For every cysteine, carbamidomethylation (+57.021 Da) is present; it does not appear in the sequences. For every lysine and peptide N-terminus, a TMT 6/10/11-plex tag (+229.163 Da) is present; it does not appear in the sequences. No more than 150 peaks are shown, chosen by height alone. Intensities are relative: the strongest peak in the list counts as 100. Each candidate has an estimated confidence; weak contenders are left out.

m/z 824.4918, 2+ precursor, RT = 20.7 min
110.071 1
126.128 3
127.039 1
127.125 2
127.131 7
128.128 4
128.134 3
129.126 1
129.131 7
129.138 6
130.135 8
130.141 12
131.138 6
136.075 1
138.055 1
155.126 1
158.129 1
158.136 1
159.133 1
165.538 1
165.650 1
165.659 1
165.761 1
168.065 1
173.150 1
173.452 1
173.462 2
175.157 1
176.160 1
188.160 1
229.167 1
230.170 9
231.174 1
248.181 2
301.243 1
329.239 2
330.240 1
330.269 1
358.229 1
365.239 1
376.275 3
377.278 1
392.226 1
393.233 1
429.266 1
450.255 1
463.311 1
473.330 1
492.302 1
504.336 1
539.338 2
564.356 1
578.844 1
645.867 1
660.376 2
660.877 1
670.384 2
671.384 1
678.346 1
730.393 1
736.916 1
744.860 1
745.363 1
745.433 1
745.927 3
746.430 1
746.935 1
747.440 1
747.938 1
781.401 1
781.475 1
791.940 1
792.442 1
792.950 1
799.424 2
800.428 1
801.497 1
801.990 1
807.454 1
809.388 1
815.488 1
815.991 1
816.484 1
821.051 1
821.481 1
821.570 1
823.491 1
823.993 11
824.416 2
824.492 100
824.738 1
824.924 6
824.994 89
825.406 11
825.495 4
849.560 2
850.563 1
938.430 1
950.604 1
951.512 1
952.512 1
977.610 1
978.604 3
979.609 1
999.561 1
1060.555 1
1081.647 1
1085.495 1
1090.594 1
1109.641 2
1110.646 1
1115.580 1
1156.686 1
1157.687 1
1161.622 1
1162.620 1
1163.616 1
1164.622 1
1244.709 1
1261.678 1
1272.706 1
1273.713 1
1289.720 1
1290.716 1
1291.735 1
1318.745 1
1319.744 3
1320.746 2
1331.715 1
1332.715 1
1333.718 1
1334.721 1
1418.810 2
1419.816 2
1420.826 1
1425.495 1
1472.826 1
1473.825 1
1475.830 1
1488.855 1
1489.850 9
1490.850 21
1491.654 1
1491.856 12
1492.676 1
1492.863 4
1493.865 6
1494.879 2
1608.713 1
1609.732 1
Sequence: VYKEMYK
Confidence: very high
Formula: C69[13C]12H129N12[15N]3O18S; Precursor mass error: +1.0 ppm; Backbone bonds with an ion: 6 of 6; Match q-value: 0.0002; Observed mass: 1646.969 Da; Residues whose order the peaks leave open: none
Assigned peaks: {"126.128": "reporter ion", "127.125": "reporter ion", "127.131": "reporter ion", "128.128": "reporter ion", "128.134": "reporter ion", "129.126": "reporter ion", "129.131": "reporter ion", "129.138": "reporter ion", "130.135": "reporter ion", "130.141": "reporter ion", "131.138": "reporter ion", "136.075": "imm. Y", "230.170": "intact tag", "231.174": "intact tag isotope", "301.243": "a1", "329.239": "b1", "330.240": "b1 isotope", "376.275": "y1", "377.278": "y1 isotope", "492.302": "b2", "539.338": "y2", "578.844": "y5++", "660.376": "y6++", "660.877": "y6++ isotope", "670.384": "y3", "671.384": "y3 isotope", "799.424": "y4", "800.428": "y4 isotope", "815.488": "precursor-H2O++", "815.991": "precursor-H2O++ isotope", "821.570": "a3", "824.492": "precursor++", "824.994": "precursor++ isotope", "825.495": "precursor++ 2nd isotope", "849.560": "b3", "850.563": "b3 isotope", "950.604": "a4", "978.604": "b4", "979.609": "b4 isotope", "1081.647": "a5", "1109.641": "b5", "1110.646": "b5 isotope", "1156.686": "y5", "1157.687": "y5 isotope", "1244.709": "a6", "1272.706": "b6", "1273.713": "b6 isotope", "1319.744": "y6", "1320.746": "y6 isotope"}

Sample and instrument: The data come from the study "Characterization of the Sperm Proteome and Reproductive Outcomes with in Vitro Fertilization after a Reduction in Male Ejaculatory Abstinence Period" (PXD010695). Organism of origin: Homo sapiens. Conditions of this sample: material: sperm from semen; clinical group: normal. Digestion enzyme: trypsin. Precursors were fragmented using HCD; instrument: Orbitrap Fusion.